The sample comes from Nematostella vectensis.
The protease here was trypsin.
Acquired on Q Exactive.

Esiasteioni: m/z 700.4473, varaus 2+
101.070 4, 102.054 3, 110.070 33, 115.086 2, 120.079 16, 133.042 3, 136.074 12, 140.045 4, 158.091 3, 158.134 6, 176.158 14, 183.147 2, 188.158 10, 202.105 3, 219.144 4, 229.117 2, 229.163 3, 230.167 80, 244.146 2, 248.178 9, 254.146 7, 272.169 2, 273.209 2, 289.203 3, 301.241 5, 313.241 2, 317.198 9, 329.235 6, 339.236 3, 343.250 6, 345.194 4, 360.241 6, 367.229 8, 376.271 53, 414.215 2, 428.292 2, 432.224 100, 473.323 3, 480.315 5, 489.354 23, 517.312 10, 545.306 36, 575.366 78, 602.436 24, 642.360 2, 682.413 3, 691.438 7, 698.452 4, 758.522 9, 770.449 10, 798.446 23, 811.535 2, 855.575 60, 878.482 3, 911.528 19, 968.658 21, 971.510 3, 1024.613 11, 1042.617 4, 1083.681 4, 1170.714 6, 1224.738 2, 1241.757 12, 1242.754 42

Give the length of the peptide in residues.
9 residues in total.

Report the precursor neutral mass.
That works out to 1398.880 Da: (m/z − 1.00728) × 2.

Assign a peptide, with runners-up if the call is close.
(tmt)-SDLPGVLIK(tmt) 0.99

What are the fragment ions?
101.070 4 [unknown], 102.054 3 [unknown], 110.070 33 [unknown], 115.086 2 [unknown], 120.079 16 [unknown], 133.042 3 [unknown], 136.074 12 [unknown], 140.045 4 [unknown], 158.091 3 [unknown], 158.134 6 [unknown], 176.158 14 [unknown], 183.147 2 [unknown], 188.158 10 [unknown], 202.105 3 [unknown], 219.144 4 [unknown], 229.117 2 [internal DL], 229.163 3 [unknown], 230.167 80 [whole tag], 244.146 2 [unknown], 248.178 9 [unknown], 254.146 7 [internal PGV], 272.169 2 [unknown], 273.209 2 [unknown], 289.203 3 [a1], 301.241 5 [unknown], 313.241 2 [unknown], 317.198 9 [b1], 329.235 6 [unknown], 339.236 3 [unknown], 343.250 6 [unknown], 345.194 4 [unknown], 360.241 6 [unknown], 367.229 8 [internal LPGV], 376.271 53 [y1], 414.215 2 [b2-H2O], 428.292 2 [y6(2+)], 432.224 100 [b2], 473.323 3 [unknown], 480.315 5 [internal PGVLI], 489.354 23 [y2], 517.312 10 [a3], 545.306 36 [b3], 575.366 78 [unknown], 602.436 24 [y3], 642.360 2 [b4], 682.413 3 [unknown], 691.438 7 [precursor-H2O(2+)], 698.452 4 [unknown], 758.522 9 [y5], 770.449 10 [a6], 798.446 23 [b6], 811.535 2 [unknown], 855.575 60 [y6], 878.482 3 [unknown], 911.528 19 [b7], 968.658 21 [y7], 971.510 3 [unknown], 1024.613 11 [b8], 1042.617 4 [unknown], 1083.681 4 [y8], 1170.714 6 [unknown], 1224.738 2 [unknown], 1241.757 12 [unknown], 1242.754 42 [unknown]